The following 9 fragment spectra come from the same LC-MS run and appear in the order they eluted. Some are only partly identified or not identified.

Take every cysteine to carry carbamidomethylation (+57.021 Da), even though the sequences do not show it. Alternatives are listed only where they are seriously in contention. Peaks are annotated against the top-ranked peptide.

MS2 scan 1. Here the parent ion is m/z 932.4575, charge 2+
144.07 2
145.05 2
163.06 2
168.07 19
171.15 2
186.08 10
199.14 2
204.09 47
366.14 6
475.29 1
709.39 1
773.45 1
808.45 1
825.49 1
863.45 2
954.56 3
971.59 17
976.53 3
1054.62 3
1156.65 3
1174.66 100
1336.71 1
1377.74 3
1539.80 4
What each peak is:
1174.66 → Y1+
204.09 → HexNAc oxonium
168.07 → HexNAc-2H2O oxonium
971.59 → Y0+
186.08 → HexNAc-H2O oxonium
366.14 → HexHexNAc oxonium
1539.80 → Y3+
1377.74 → Y2+
144.07 → HexNAc fragment oxonium
171.15 → a2+
199.14 → b2+
709.39 → b8-NH3+
475.29 → y5+
825.49 → b9+
808.45 → b9-NH3+
773.45 → y8+
Shortlist:
1. VVLAN[Glycan:HexNAc2Hex3]GTAVK (prob. 90%)

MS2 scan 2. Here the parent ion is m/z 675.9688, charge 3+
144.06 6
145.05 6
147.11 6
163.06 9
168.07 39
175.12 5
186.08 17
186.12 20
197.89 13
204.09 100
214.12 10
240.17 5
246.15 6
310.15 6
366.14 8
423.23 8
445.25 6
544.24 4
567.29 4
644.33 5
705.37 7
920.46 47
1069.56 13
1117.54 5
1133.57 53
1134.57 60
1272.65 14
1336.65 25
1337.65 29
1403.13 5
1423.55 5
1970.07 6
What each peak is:
204.09 → HexNAc oxonium
1134.57 → Y0+ isotope
1133.57 → Y0+
920.46 → y8+
168.07 → HexNAc-2H2O oxonium
1337.65 → Y1+ isotope
1336.65 → Y1+
186.12 → a2+
186.08 → HexNAc-H2O oxonium
214.12 → b2+
366.14 → HexHexNAc oxonium
705.37 → y6+
445.25 → y4+
246.15 → y2+
144.06 → HexNAc fragment oxonium
175.12 → y1+
567.29 → Y0++
Shortlist:
1. N[Glycan:HexNAc2Hex3]VSQM[Oxidation]IAQAR (prob. 90%)

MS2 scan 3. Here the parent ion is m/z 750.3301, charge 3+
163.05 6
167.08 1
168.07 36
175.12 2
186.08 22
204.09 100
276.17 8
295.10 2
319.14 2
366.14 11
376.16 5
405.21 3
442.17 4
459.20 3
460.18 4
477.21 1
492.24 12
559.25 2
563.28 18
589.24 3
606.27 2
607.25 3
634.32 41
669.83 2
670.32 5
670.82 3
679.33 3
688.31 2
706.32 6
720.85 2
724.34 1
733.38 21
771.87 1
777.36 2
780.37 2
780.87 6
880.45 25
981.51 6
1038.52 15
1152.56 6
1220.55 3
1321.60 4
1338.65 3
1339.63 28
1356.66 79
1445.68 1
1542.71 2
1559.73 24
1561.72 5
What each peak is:
204.09 → HexNAc oxonium
1356.66 → Y0+
634.32 → y6+
168.07 → HexNAc-2H2O oxonium
880.45 → y8+
1559.73 → Y1+
186.08 → HexNAc-H2O oxonium
733.38 → y7+
563.28 → y5+
1038.52 → y10+
492.24 → y4+
366.14 → HexHexNAc oxonium
276.17 → y2+
706.32 → b7-NH3+
981.51 → y9+
1152.56 → y11+
376.16 → b4+
460.18 → b5-NH3+
405.21 → y3+
607.25 → b6-NH3+
459.20 → b5-H2O+
319.14 → b3+
780.37 → Y1++
777.36 → b8-NH3+
175.12 → y1+
477.21 → b5+
Shortlist:
1. FGN[Glycan:HexNAc2Hex3]GTFVAASETR (prob. 90%)

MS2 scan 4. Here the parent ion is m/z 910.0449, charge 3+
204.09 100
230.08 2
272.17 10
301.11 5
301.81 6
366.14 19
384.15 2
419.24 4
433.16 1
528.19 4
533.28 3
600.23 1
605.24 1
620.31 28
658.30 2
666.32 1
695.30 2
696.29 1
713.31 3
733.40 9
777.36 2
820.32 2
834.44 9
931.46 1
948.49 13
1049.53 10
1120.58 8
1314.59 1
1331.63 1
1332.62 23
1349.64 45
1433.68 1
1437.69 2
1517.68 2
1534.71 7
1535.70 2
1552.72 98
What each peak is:
204.09 → HexNAc oxonium
1552.72 → Y1+
1349.64 → Y0+
620.31 → y5+
366.14 → HexHexNAc oxonium
948.49 → y8+
1049.53 → y9+
272.17 → y2+
834.44 → y7+
733.40 → y6+
1120.58 → y10+
301.11 → b3+
528.19 → Hex2HexNAc oxonium
419.24 → y3+
533.28 → y4+
713.31 → b7-NH3+
384.15 → b4-H2O+
230.08 → b2+
931.46 → y8-NH3+
600.23 → b6-NH3+
Shortlist:
1. DN[Glycan:HexNAc2Hex6]ATNTISNFPR (prob. 90%)

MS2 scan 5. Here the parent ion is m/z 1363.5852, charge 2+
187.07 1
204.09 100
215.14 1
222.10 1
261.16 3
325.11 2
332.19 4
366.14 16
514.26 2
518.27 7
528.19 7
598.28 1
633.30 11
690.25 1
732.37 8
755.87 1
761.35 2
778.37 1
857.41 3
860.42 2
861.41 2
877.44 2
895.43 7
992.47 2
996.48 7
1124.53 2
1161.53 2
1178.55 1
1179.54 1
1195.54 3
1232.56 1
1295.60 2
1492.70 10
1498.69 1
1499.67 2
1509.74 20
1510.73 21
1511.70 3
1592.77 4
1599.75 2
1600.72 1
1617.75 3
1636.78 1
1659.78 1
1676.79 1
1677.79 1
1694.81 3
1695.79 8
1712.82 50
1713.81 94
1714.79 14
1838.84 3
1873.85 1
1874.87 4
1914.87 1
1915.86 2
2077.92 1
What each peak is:
204.09 → HexNAc oxonium
1713.81 → Y1+ isotope
1712.82 → Y1+
1509.74 → Y0+
366.14 → HexHexNAc oxonium
633.30 → y5+
732.37 → y6+
518.27 → y4+
528.19 → Hex2HexNAc oxonium
996.48 → y8+
895.43 → y7+
332.19 → y3+
261.16 → y2+
1295.60 → y11+
992.47 → b9+
1124.53 → y9+
860.42 → b8-NH3+
514.26 → b5+
877.44 → b8+
1161.53 → b10-NH3+
761.35 → b7-NH3+
598.28 → b6-NH3+
215.14 → b2+
1232.56 → b11-NH3+
1179.54 → b10+ isotope
1178.55 → b10+
778.37 → b7+
Shortlist:
1. ITGN[Glycan:HexNAc2Hex5]QTYVDWANK (prob. 90%)

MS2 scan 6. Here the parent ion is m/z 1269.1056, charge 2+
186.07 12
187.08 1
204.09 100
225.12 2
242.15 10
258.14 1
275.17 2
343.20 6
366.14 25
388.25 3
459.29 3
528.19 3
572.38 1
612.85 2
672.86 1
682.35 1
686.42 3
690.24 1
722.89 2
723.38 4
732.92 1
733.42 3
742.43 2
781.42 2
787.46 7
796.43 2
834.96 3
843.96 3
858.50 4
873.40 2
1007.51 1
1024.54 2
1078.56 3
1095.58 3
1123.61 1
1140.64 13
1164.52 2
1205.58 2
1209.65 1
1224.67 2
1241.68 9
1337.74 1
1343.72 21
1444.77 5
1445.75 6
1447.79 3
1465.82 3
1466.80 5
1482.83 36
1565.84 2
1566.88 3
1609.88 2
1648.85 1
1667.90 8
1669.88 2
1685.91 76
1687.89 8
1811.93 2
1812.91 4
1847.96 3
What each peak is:
204.09 → HexNAc oxonium
1685.91 → Y1+
1482.83 → Y0+
366.14 → HexHexNAc oxonium
1140.64 → y11+
242.15 → b2+
1241.68 → y12+
787.46 → y7+
343.20 → b3+
858.50 → y8+
686.42 → y6+
528.19 → Hex2HexNAc oxonium
388.25 → y3+
1078.56 → b11-NH3+
459.29 → y4+
1095.58 → b11+
1224.67 → y12-NH3+
275.17 → y2+
225.12 → b2-NH3+
1024.54 → b10+
1007.51 → b10-NH3+
258.14 → y2-NH3+
1123.61 → y11-NH3+
572.38 → y5+
Shortlist:
1. LQTPAN[Glycan:HexNAc2Hex4]ATNLALQK (prob. 90%)

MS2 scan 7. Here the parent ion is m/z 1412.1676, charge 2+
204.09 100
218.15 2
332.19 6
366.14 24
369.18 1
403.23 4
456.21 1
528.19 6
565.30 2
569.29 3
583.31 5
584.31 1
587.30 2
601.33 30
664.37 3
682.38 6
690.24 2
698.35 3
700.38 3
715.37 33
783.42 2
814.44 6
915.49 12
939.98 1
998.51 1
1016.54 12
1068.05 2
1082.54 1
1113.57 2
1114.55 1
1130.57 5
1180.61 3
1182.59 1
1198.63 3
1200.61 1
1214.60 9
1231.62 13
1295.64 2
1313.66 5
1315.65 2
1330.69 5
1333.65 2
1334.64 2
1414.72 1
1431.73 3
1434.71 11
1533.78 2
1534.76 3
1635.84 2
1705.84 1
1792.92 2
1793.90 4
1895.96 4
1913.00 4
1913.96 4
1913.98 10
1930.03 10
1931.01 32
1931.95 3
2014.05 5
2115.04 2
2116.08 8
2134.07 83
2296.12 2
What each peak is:
204.09 → HexNAc oxonium
2134.07 → Y1+
715.37 → y7+
1931.01 → Y0+
601.33 → b6+
366.14 → HexHexNAc oxonium
1231.62 → y12+
915.49 → b9+
1016.54 → b10+
1214.60 → y12-NH3+
814.44 → y8+
528.19 → Hex2HexNAc oxonium
682.38 → b7-H2O+
332.19 → y3+
1313.66 → b13-NH3+
1330.69 → b13+
1130.57 → y11+
583.31 → b6-H2O+
403.23 → y4+
1198.63 → b12-H2O+
1431.73 → y14+
698.35 → y7-NH3+
700.38 → b7+
783.42 → b8-H2O+
1113.57 → y11-NH3+
218.15 → y2+
998.51 → b10-H2O+
1414.72 → y14-NH3+
584.31 → y6-NH3+
Shortlist:
1. LLDGTTVTN[Glycan:HexNAc2Hex3]TTVNPTANAK (prob. 90%)

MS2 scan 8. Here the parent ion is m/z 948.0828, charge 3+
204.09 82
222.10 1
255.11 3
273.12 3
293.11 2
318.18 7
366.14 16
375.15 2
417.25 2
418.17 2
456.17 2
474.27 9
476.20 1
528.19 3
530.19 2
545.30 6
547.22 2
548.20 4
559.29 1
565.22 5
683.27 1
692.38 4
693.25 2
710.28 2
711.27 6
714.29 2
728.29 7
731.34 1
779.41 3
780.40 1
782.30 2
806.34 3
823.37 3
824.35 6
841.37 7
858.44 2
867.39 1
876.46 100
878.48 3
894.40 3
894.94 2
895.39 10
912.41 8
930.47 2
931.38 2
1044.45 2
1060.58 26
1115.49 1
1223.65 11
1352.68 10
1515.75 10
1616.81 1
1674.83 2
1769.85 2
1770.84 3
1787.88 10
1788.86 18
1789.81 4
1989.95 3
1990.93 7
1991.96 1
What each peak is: none made
Shortlist: no reliable match

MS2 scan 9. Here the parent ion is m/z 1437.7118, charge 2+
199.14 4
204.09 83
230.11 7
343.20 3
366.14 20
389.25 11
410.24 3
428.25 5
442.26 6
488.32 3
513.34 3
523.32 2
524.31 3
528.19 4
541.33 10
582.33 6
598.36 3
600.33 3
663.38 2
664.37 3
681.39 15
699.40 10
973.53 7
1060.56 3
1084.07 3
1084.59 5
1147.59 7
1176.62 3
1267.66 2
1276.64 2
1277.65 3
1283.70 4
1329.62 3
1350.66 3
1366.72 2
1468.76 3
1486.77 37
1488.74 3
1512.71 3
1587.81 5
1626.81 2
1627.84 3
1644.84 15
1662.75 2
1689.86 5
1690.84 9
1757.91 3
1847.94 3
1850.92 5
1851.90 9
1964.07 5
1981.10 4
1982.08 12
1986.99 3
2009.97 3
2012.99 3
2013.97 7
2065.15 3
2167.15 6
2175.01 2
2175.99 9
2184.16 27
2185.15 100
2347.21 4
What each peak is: none made
Shortlist: no confident match

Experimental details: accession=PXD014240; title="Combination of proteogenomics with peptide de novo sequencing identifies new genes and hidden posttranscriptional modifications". Organism: Sordaria macrospora. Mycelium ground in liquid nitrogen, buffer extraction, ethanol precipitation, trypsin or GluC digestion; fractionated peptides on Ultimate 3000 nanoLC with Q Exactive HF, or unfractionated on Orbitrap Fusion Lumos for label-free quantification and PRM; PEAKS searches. Experimental condition: strain: R19027 (wild type); genotype: wild type; genome: PRJNA391581; material: mycelium; time: 7 days; medium: BMM liquid medium; method: trypsin digestion, pH 8. For digestion, trypsin was used.